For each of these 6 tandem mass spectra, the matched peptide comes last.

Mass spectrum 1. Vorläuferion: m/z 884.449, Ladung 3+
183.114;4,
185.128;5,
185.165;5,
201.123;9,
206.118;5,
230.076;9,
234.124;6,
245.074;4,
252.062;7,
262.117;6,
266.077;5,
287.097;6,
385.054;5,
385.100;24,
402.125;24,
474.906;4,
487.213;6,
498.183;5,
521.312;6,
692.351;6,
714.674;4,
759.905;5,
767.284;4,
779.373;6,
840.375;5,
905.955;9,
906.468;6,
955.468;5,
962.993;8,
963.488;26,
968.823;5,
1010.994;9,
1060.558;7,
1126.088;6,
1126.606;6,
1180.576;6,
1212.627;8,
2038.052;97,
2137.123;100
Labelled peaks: 183.11: internal SL-H2O, 201.12: internal SL, 230.08: b2, 234.12: internal FN-CO, 262.12: internal FN, 287.10: b3, 385.10: b4-NH3, 402.13: b4, 498.18: b5-NH3, 521.31: y4, 962.99: y16 2+, 1060.56: y18-NH3 2+, 2038.05: y17, 2137.12: y18
Peptide: DNGDIVLNSLLDFERDQSVFNLK
Assignment confidence: 90%
Next best: none found
Calculated monoisotopic mass: 2650.3239 Da; Matched intensity: 66%; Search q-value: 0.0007; Observed mass: 2650.325 Da

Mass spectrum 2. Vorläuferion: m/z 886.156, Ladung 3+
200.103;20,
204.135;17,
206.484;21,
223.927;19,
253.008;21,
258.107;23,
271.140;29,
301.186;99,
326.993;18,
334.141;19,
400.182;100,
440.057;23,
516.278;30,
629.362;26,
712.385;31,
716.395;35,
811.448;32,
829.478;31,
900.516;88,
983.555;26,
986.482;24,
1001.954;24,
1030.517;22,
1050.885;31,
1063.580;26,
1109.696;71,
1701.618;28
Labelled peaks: 204.14: y2, 258.11: internal GAE, 301.19: y3, 516.28: y5, 629.36: y6, 712.39: b6, 716.40: y7, 829.48: y8, 900.52: y9, 1063.58: y10
Peptide: LLNEELVLLGAEEGLYALSLTNPGK
Assignment confidence: 90%
Next best: none found
Calculated monoisotopic mass: 2655.4371 Da; Matched intensity: 44%; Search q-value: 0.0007; Observed mass: 2655.446 Da

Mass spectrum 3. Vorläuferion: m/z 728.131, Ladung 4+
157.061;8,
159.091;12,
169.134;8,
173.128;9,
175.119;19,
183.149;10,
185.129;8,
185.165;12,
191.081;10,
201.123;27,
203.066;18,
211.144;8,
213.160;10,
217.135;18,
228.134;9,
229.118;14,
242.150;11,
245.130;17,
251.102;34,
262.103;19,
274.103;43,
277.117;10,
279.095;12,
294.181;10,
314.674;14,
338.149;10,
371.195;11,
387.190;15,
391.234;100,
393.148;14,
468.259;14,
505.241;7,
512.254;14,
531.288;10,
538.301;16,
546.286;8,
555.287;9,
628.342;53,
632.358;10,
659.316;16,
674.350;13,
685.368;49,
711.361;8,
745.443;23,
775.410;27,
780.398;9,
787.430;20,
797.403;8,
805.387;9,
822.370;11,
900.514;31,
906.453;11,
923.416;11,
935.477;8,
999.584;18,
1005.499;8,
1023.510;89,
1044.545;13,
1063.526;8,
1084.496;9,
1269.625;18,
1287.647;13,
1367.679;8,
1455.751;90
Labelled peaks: 468.26: y4, 505.24: b4, 512.25: y9 2+, 555.29: y5, 659.32: b6, 780.40: y7-NH3, 797.40: y7, 822.37: b7, 935.48: b8, 1005.50: y9-H2O, 1023.51: y9, 1063.53: b9
Peptide: NKDFPGYLQLLQELNIPELESPHSK
Assignment confidence: 90%
Next best: none found
Calculated monoisotopic mass: 2908.4971 Da; Matched intensity: 17%; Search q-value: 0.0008; Observed mass: 2908.495 Da

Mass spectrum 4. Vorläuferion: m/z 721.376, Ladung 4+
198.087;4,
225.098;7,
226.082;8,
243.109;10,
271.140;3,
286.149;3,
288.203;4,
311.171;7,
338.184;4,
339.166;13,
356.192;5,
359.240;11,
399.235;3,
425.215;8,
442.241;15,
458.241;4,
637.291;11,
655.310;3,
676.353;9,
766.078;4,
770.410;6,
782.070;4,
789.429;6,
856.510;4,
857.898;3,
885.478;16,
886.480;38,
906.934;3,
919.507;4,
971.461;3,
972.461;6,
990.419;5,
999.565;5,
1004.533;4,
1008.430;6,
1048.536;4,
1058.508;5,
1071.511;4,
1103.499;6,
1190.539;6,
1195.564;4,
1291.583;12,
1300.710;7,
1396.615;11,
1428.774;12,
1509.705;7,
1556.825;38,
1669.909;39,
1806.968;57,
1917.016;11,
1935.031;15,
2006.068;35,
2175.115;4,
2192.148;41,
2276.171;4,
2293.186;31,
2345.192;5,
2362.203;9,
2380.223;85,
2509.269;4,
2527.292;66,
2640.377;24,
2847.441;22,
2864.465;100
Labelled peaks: 225.10: b2-H2O, 226.08: b2-NH3, 243.11: b2, 338.18: b3-H2O, 339.17: b3-NH3, 356.19: b3, 359.24: y3, 770.41: y13-NH3 2+, 1058.51: b9-H2O, 1195.56: b10-H2O, 1300.71: y11, 1428.77: y12, 1556.83: y13, 1669.91: y14, 1806.97: y15, 1917.02: y16-H2O, 1935.03: y16, 2006.07: y17, 2175.12: y18-NH3, 2192.15: y18, 2276.17: y19-NH3, 2293.19: y19, 2362.20: y20-H2O, 2380.22: y20, 2509.27: y21-H2O, 2527.29: y21, 2640.38: y22
Peptide: QNLFSTWAQHLQQANIQFRPDIAR
Assignment confidence: 99%
Next best: none found
Calculated monoisotopic mass: 2881.4736 Da; Matched intensity: 61%; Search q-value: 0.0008; Organism: Nematostella vectensis; Observed mass: 2881.475 Da

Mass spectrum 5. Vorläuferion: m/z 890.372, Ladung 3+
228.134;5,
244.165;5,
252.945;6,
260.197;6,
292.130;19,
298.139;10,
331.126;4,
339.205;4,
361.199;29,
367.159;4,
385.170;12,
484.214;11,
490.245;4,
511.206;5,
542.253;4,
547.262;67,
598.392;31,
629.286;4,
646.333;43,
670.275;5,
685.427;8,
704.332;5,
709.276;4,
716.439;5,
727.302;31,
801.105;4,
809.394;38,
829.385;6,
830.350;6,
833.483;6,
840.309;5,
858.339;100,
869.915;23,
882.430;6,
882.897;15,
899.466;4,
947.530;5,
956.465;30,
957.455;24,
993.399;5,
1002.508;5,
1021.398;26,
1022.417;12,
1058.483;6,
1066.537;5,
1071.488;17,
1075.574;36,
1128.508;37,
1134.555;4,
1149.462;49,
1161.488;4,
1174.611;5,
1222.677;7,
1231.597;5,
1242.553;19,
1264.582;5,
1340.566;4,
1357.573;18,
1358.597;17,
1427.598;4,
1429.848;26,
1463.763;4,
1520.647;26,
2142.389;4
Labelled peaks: 292.13: internal YQ, 361.20: y2, 484.21: b4, 490.25: y3, 511.21: b9 2+, 547.26: y4, 646.33: y5, 670.28: b6, 727.30: b7, 809.39: y6, 830.35: a8, 858.34: b8, 956.47: y7, 1021.40: b9, 1071.49: y8, 1128.51: y9, 1149.46: b10, 1242.55: y10, 1340.57: y11-NH3, 1357.57: y11, 1520.65: y12
Peptide: RPDDGEGMYQYDNGDFYVGEWR
Assignment confidence: 99%
Next best: none found
Calculated monoisotopic mass: 2668.0925 Da; Matched intensity: 61%; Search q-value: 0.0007; Organism: Nematostella vectensis; Observed mass: 2668.094 Da

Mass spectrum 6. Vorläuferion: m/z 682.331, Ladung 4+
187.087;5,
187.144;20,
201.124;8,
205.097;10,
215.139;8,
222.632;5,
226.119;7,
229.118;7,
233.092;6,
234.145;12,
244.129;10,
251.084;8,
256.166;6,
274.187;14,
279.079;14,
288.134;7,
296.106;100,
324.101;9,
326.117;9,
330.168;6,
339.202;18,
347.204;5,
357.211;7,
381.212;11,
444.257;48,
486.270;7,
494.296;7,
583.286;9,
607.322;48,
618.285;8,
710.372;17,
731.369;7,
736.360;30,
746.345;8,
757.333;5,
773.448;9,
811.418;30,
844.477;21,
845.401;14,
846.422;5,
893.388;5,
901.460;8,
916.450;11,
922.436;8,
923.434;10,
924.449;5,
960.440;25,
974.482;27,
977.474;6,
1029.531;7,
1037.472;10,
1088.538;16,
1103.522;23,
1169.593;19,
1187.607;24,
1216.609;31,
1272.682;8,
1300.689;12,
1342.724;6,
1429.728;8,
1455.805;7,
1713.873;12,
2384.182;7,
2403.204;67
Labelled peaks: 234.15: y2, 296.11: a2, 324.10: b2, 330.17: internal SEL, 381.21: y3, 494.30: y4, 583.29: internal PDRVD, 710.37: y6, 746.35: internal PDRVDY, 811.42: y7, 974.48: y8, 1103.52: y9, 1216.61: y10, 2403.20: y20
Peptide: C[Carbamidomethyl]YPDRVDYVDKVLEYTSELFSK
Assignment confidence: 90%
Next best: none found
Calculated monoisotopic mass: 2725.2945 Da; Matched intensity: 38%; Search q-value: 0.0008; Organism: Nematostella vectensis; Observed mass: 2725.295 Da

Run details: The origin of the sample is Nematostella vectensis. Enzyme used for proteolysis: trypsin. Note that the instrument was Q Exactive. Multiply charged fragments may be listed at their singly charged m/z, since the data were charge-deconvoluted.